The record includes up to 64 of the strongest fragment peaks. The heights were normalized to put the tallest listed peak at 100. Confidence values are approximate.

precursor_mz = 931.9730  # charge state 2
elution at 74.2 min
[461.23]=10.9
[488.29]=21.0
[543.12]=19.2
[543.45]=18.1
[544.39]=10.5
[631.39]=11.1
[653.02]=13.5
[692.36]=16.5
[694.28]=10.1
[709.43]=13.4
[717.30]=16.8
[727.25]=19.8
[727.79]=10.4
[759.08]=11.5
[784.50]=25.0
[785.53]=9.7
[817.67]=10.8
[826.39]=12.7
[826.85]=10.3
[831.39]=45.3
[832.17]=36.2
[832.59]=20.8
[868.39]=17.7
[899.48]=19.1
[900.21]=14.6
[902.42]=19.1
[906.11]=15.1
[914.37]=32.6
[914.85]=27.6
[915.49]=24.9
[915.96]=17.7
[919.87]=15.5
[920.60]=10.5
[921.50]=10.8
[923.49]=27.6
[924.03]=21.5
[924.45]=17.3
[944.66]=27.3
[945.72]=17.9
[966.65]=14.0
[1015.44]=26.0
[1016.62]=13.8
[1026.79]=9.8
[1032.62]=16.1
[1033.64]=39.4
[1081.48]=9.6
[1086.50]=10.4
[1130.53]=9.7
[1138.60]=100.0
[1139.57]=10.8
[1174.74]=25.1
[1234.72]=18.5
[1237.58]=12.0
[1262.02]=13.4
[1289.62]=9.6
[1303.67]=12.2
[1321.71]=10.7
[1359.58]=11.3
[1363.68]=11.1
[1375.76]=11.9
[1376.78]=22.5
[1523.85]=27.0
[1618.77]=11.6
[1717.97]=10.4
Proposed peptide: LVQFSDGTAINSSPEAVK
Match confidence: 90%
Share of listed intensity explained: 21%
Bonds covered: 6 of 17
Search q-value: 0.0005
Protein match: Uncharacterized protein (AB1Y20_016854, A0AB34ICA1)
Protein's organism: Prymnesium parvum
Neutral mass: 1861.931 Da
What each peak is: 488.29 b4, 543.12 y5, 717.30 y7, 831.39 y8, 902.42 b9-NH3, 944.66 y9, 945.72 y9 isotope, 1015.44 y10, 1016.62 y10 isotope, 1032.62 b10, 1303.67 b13-NH3, 1375.76 y14

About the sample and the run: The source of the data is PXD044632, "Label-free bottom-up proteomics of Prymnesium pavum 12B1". The biological source of the sample is Prymnesium parvum. Experimental condition: strain: 12B1; material: lyophilized cell pellet; extract: tryptic peptides (urea/SDS lysate). The digest was prepared with trypsin. Tandem mass spectra were obtained on Orbitrap Fusion by means of CID fragmentation. MS2 resolution: low (0.5 m/z tolerance).